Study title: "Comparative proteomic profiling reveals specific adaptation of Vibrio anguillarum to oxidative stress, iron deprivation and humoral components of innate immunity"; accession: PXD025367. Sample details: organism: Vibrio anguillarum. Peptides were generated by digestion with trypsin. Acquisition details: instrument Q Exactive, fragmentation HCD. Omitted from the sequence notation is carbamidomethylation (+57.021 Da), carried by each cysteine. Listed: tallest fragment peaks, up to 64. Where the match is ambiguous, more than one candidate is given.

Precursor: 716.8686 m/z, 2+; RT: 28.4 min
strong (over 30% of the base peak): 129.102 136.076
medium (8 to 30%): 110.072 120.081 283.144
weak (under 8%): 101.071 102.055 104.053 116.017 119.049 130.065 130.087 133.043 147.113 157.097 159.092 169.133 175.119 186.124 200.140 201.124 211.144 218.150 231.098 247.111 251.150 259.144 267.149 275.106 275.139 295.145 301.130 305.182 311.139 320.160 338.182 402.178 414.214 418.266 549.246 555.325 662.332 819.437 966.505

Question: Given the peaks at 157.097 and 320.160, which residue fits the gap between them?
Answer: Taking the difference yields 163.063, in agreement with tyrosine (Y), residue mass 163.063.

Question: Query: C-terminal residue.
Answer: Lysine (K).

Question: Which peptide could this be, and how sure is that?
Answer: GVYFFTYHLSAK
Estimated confidence: confident

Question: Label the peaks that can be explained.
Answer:
147.113,y1
218.150,y2
305.182,y3
418.266,y4
555.325,y5
819.437,y7
966.505,y8
157.097,b2
320.160,b3
130.087,y1-NH3
200.140,y2-H2O
201.124,y2-NH3
129.102,a2
251.150,internal HL
267.149,internal FF-CO
283.144,internal YF-CO
295.145,internal FF
301.130,internal YH
311.139,internal YF
338.182,internal HLS
402.178,internal TYH
414.214,internal YHL
549.246,internal FTYH
110.072,imm(H)
120.081,imm(F)
136.076,imm(Y)

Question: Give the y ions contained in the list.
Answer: y1, y2, y3, y4, y5, y7 and y8.

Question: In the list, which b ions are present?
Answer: b2 and b3.

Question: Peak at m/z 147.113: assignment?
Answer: m/z 147.113 is assigned as y1, that is, the last residue (K), charge 1+.

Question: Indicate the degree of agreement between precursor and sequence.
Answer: The theoretical value, m/z 716.8666, yields a relative error of +2.8 ppm.